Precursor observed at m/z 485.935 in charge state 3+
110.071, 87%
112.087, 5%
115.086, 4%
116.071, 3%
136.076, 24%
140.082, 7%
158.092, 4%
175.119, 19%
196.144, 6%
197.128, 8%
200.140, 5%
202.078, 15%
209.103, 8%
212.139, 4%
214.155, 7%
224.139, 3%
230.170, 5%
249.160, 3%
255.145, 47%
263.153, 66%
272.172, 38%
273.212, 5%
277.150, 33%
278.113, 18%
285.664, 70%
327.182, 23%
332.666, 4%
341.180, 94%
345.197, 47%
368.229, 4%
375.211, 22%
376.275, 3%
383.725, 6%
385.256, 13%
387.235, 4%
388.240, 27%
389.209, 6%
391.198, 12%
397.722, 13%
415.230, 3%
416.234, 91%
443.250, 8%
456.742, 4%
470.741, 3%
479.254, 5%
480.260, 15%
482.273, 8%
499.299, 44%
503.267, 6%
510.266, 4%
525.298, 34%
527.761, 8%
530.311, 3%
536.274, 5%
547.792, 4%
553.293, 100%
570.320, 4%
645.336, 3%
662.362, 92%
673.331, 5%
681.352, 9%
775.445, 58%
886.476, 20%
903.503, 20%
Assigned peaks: [(175.119, "y1+"), (272.172, "y2+"), (385.256, "y3+"), (499.299, "y4+"), (662.362, "y5+"), (775.445, "y6+"), (903.503, "y7+"), (345.197, "b1+"), (416.234, "b2+"), (553.293, "b3+"), (277.150, "b3++"), (681.352, "b4+"), (341.180, "b4++"), (397.722, "b5++"), (479.254, "b6++"), (536.274, "b7++"), (158.092, "y1-NH3+"), (255.145, "y2-NH3+"), (368.229, "y3-NH3+"), (482.273, "y4-NH3+"), (645.336, "y5-NH3+"), (886.476, "y7-NH3+"), (547.792, "y9-NH3++"), (332.666, "b4-NH3++"), (389.209, "b5-NH3++"), (470.741, "b6-NH3++"), (527.761, "b7-NH3++"), (388.240, "a2+"), (525.298, "a3+"), (480.260, "p-NH3+++"), (209.103, "internal AH"), (278.113, "internal YN"), (391.198, "internal LYN"), (110.071, "H immonium"), (112.087, "R-NH3 immonium"), (136.076, "Y immonium"), (230.170, "tag ion")]
Top candidate: [TMT6plex]-DAHQLYNIPR
Reliability: 99%
Modifications: a TMT 6/10/11-plex tag on the N-terminus
Theoretical neutral mass: 1454.7833 Da
Intensity explained: 77%
Cleavages seen: 9 of 9
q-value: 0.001
Observed mass: 1454.783 Da
Residues whose order the peaks leave open: none

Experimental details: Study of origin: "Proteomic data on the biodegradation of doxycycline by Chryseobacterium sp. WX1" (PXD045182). The sample was obtained from Chryseobacterium sp. P567. Sample conditions: strain: WX1; material: cells; time: 24 h; medium: doxycycline degradation medium. Digested with trypsin. The spectra come from Orbitrap Exploris 480, and fragmentation was by HCD.